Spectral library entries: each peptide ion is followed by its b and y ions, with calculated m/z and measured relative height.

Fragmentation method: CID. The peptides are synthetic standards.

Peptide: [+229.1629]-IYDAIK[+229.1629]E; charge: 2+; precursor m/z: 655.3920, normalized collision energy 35
<pre>
343.254 : 27 b(1)
484.269 : 10 y(6)++
505.318 : 22 y(2)
506.318 : 14 b(2)
581.865 : 36 b(6)++
618.402 : 9 y(3)
621.345 : 100 b(3)
689.440 : 98 y(4)
692.382 : 12 b(4)
804.466 : 17 y(5)
805.466 : 20 b(5)
967.530 : 61 y(6)
</pre>

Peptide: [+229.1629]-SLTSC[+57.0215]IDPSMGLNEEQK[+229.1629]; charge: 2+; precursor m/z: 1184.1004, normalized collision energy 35
<pre>
376.276 : 2 y(1)
430.286 : 1 b(2)
504.334 : 3 y(2)
531.334 : 3 b(3)
618.366 : 3 b(4)
633.377 : 3 y(3)
762.419 : 2 y(4)
778.397 : 7 b(5)
876.462 : 3 y(5)
891.481 : 6 b(6)
989.547 : 3 y(6)
1006.508 : 91 b(7)
1046.568 : 7 y(7)
1264.641 : 2 y(9)
1321.633 : 3 b(10)
1361.693 : 100 y(10)
1378.654 : 1 b(11)
1476.720 : 10 y(11)
1491.739 : 2 b(12)
1589.804 : 3 y(12)
1605.781 : 1 b(13)
1734.824 : 2 b(14)
1749.835 : 2 y(13)
1836.867 : 2 y(14)
1863.867 : 2 b(15)
1991.925 : 1 b(16)
</pre>

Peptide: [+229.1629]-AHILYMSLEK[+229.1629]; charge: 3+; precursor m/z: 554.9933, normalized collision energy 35
<pre>
276.179 : 5 b(3)++
301.207 : 6 b(1)
309.705 : 1 y(3)++
332.721 : 18 b(4)++
376.276 : 51 y(1)
414.252 : 63 b(5)++
418.741 : 6 y(5)++
438.266 : 10 b(2)
479.773 : 24 b(6)++
500.273 : 6 y(6)++
505.318 : 100 y(2)
523.289 : 43 b(7)++
579.831 : 13 b(8)++
618.402 : 27 y(3)
644.352 : 69 b(9)++
664.434 : 21 b(4)
681.886 : 2 y(9)++
705.434 : 39 y(4)
827.498 : 8 b(5)
836.475 : 8 y(5)
958.538 : 4 b(6)
999.538 : 4 y(6)
</pre>

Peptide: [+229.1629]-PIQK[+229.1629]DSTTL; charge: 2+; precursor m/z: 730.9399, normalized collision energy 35
<pre>
440.307 : 4 b(2)
463.315 : 6 b(4)++
520.829 : 100 b(5)++
536.256 : 1 y(5)
564.345 : 8 b(6)++
568.366 : 4 b(3)
614.869 : 17 b(7)++
665.393 : 26 b(8)++
893.514 : 4 y(6)
1021.573 : 4 y(7)
1134.657 : 2 y(8)
</pre>

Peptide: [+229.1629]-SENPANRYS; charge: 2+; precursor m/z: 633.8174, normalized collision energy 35
<pre>
269.113 : 1 y(2)
317.202 : 7 b(1)
425.214 : 4 y(3)
446.245 : 40 b(2)
475.720 : 1 y(8)++
499.764 : 100 b(7)++
539.257 : 5 y(4)
560.288 : 63 b(3)
581.296 : 52 b(8)++
610.294 : 5 y(5)
657.341 : 3 b(4)
707.347 : 27 y(6)
728.378 : 23 b(5)
821.390 : 29 y(7)
842.421 : 13 b(6)
950.433 : 4 y(8)
</pre>

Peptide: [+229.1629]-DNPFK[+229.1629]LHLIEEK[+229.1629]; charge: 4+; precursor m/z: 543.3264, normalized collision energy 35
<pre>
345.197 : 5 b(1)
374.226 : 2 y(4)++
376.276 : 12 y(1)
430.768 : 2 y(5)++
437.592 : 100 b(7)+++
459.240 : 7 b(2)
475.287 : 95 b(8)+++
499.298 : 4 y(6)++
505.318 : 24 y(2)
512.982 : 49 b(9)+++
530.813 : 25 b(5)++
556.293 : 24 b(3)
571.355 : 2 y(10)+++
587.355 : 55 b(6)++
599.010 : 10 b(11)+++
609.370 : 7 y(11)+++
634.361 : 57 y(3)
655.885 : 48 b(7)++
712.427 : 12 b(8)++
734.469 : 3 y(8)++
747.445 : 41 y(4)
768.969 : 2 b(9)++
860.529 : 11 y(5)
997.588 : 1 y(6)
</pre>

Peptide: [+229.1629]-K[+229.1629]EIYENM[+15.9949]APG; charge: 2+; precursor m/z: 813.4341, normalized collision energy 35
<pre>
561.334 : 4 b(5)++
587.428 : 1 b(1)
618.355 : 12 b(6)++
691.873 : 41 b(7)++
716.471 : 2 b(2)
727.392 : 100 b(8)++
775.918 : 3 b(9)++
829.555 : 3 b(3)
992.618 : 3 b(4)
1121.661 : 5 b(5)
1235.704 : 2 b(6)
1382.739 : 2 b(7)
1453.776 : 4 b(8)
</pre>

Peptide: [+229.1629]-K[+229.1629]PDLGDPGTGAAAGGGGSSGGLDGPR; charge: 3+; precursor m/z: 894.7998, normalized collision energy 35
<pre>
294.218 : 1 b(1)++
329.193 : 13 y(3)
400.258 : 26 b(3)++
456.800 : 1 b(4)++
485.310 : 2 b(5)++
508.741 : 1 y(12)++
542.824 : 100 b(6)++
587.428 : 7 b(1)
591.350 : 1 b(7)++
614.326 : 1 y(6)
619.861 : 2 b(8)++
670.385 : 3 b(9)++
671.347 : 4 y(7)
672.319 : 1 y(17)++
698.895 : 7 b(10)++
734.414 : 20 b(11)++
758.379 : 4 y(8)
769.933 : 22 b(12)++
799.508 : 14 b(3)
805.451 : 29 b(13)++
833.962 : 14 b(14)++
845.411 : 3 y(9)
862.473 : 10 b(15)++
902.433 : 3 y(10)
912.592 : 1 b(4)
919.494 : 2 b(17)++
959.454 : 6 y(11)
963.010 : 4 b(18)++
969.613 : 1 b(5)
1006.526 : 3 b(19)++
1016.476 : 10 y(12)
1035.037 : 1 b(20)++
1048.486 : 2 y(25)++
1063.548 : 1 b(21)++
1073.497 : 25 y(13)
1084.640 : 25 b(6)
1120.090 : 2 b(22)++
1144.534 : 15 y(14)
1177.603 : 37 b(23)++
1206.114 : 1 b(24)++
1215.571 : 9 y(15)
1238.714 : 1 b(8)
1286.608 : 2 y(16)
1343.630 : 5 y(17)
1467.821 : 1 b(11)
1598.752 : 33 y(20)
1883.884 : 3 y(23)
</pre>

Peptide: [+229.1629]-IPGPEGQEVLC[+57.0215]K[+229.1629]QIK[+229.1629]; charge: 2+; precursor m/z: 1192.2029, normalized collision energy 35
<pre>
343.254 : 3 b(1)
376.276 : 2 y(1)
489.360 : 1 y(2)
617.418 : 1 y(3)
723.424 : 2 b(5)
830.995 : 6 y(10)++
944.042 : 4 y(12)++
948.027 : 4 b(13)++
972.553 : 1 y(13)++
974.676 : 2 y(4)
1004.569 : 4 b(14)++
1021.079 : 100 y(14)++
1037.547 : 5 b(8)
1134.707 : 4 y(5)
1136.615 : 3 b(9)
1247.791 : 4 y(6)
1249.699 : 2 b(10)
1346.859 : 3 y(7)
1475.902 : 2 y(8)
1660.982 : 6 y(10)
1790.025 : 1 y(11)
1887.077 : 3 y(12)
1895.046 : 1 b(13)
1944.099 : 2 y(13)
</pre>

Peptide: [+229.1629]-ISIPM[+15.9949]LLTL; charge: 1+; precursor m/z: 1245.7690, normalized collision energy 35
<pre>
430.286 : 20 b(2)
543.370 : 70 b(3)
640.423 : 3 b(4)
703.406 : 40 y(6)
787.459 : 9 b(5)
816.490 : 5 y(7)
900.543 : 25 b(6)
903.522 : 3 y(8)
1013.627 : 58 b(7)
1114.674 : 100 b(8)
</pre>

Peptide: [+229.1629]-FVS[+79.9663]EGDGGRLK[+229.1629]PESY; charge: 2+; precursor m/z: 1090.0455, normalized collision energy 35
<pre>
377.239 : 7 b(1)
476.307 : 9 b(2)
495.209 : 3 y(4)
618.351 : 4 y(9)++
704.375 : 3 y(11)++
768.896 : 2 y(12)++
772.348 : 3 b(4)
829.369 : 2 b(5)
842.945 : 28 b(11)++
852.466 : 16 y(5)
891.471 : 1 b(12)++
901.930 : 6 y(14)++
944.396 : 39 b(6)
955.992 : 14 b(13)++
965.551 : 10 y(6)
999.509 : 2 b(14)++
1001.418 : 5 b(7)
1058.439 : 9 b(8)
1121.652 : 2 y(7)
1178.673 : 3 y(8)
1214.540 : 2 b(9)
1235.695 : 100 y(9)
1327.625 : 3 b(10)
1350.721 : 3 y(10)
1407.743 : 15 y(11)
1536.786 : 8 y(12)
1684.882 : 3 b(11)
1703.784 : 1 y(13)
</pre>

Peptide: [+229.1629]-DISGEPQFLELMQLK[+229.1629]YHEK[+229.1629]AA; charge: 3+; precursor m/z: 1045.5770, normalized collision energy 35
<pre>
345.197 : 18 b(1)
458.281 : 11 b(2)
474.261 : 1 y(6)++
518.350 : 16 y(3)
545.313 : 11 b(3)
602.335 : 12 b(4)
647.393 : 15 y(4)
652.890 : 4 y(7)++
709.432 : 8 y(8)++
731.377 : 75 b(5)
773.461 : 8 y(9)++
784.451 : 25 y(5)
828.430 : 6 b(6)
838.982 : 12 y(10)++
895.524 : 21 y(11)++
947.515 : 36 y(6)
956.489 : 34 b(7)
960.045 : 9 y(12)++
1016.587 : 87 y(13)++
1090.121 : 9 y(14)++
1094.608 : 40 b(15)++
1103.557 : 13 b(8)
1154.150 : 2 y(15)++
1176.140 : 27 b(16)++
1202.677 : 100 y(16)++
1216.641 : 12 b(9)
1244.669 : 25 b(17)++
1267.198 : 4 y(17)++
1295.709 : 19 y(18)++
1304.773 : 22 y(7)
1309.190 : 35 b(18)++
1339.225 : 33 y(19)++
1345.684 : 15 b(10)
1395.767 : 24 y(20)++
1417.857 : 12 y(8)
1458.768 : 11 b(11)
1487.819 : 2 b(19)++
1545.915 : 8 y(9)
1589.808 : 4 b(12)
1676.956 : 9 y(10)
1717.867 : 3 b(13)
1790.040 : 3 y(11)
1830.951 : 3 b(14)
1919.083 : 2 y(12)
</pre>